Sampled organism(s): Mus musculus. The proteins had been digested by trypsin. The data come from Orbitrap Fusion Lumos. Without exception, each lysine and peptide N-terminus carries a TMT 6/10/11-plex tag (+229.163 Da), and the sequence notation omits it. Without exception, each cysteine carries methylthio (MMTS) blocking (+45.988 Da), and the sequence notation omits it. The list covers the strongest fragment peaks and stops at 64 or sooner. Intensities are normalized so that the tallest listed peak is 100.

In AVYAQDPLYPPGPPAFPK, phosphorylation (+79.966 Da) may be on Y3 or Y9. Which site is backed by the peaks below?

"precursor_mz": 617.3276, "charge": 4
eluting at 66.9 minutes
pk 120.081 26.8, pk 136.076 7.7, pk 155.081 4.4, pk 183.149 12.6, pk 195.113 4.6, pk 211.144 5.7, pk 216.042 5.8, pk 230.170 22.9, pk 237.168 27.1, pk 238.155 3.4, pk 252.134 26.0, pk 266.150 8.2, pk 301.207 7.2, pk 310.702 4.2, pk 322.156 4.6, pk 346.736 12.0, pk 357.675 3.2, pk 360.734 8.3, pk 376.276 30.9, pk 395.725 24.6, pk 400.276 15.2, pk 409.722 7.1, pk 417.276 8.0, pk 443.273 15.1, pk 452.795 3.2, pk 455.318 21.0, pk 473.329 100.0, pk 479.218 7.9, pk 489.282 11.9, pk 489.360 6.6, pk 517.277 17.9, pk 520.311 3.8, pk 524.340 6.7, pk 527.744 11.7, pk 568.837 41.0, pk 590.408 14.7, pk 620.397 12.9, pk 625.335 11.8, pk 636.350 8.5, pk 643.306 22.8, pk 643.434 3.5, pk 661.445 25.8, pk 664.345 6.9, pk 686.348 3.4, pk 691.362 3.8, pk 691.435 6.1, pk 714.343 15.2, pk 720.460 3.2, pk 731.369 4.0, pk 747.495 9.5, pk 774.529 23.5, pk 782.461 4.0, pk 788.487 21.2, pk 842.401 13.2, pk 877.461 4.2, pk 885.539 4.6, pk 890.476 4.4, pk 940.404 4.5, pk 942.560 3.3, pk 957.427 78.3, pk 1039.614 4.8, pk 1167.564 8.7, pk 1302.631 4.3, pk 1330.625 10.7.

AVY(ph)AQDPLYPPGPPAFPK, with Y3 as the site. A fit to b3 at 643.306, b4 at 714.343 and b6 at 957.427 is obtained with Y3 and not with Y9.

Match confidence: firm, 99%
Interpreted peaks: y2 = 473.329 | b6 = 957.427 | y9(2+) = 568.837 | y1 = 376.276 | y2(2+) = 237.168 | F immonium = 120.081 | int. PPG = 252.134 | intact tag = 230.170 | b3 = 643.306 | y5 = 788.487 | y2-H2O = 455.318 | int. PPGPPA = 517.277 | b4 = 714.343 | b2 = 400.276 | y6(2+) = 443.273 | b5 = 842.401 | y3 = 620.397 | int. PL-CO = 183.149 | int. PLYPPG = 625.335 | b9 = 1330.625 | b8 = 1167.564 | int. PPA = 266.150 | Y immonium = 136.076 | b1 = 301.207 | y4 = 691.435 | Y(ph) immonium = 216.042 | int. PL = 211.144 | y8 = 1039.614 | int. PP = 195.113 | y6 = 885.539 | b6-NH3 = 940.404 | int. PG = 155.081 | a9 = 1302.631 | y3(2+) = 310.702 | y8(2+) = 520.311 | a4 = 686.348 | y7 = 942.560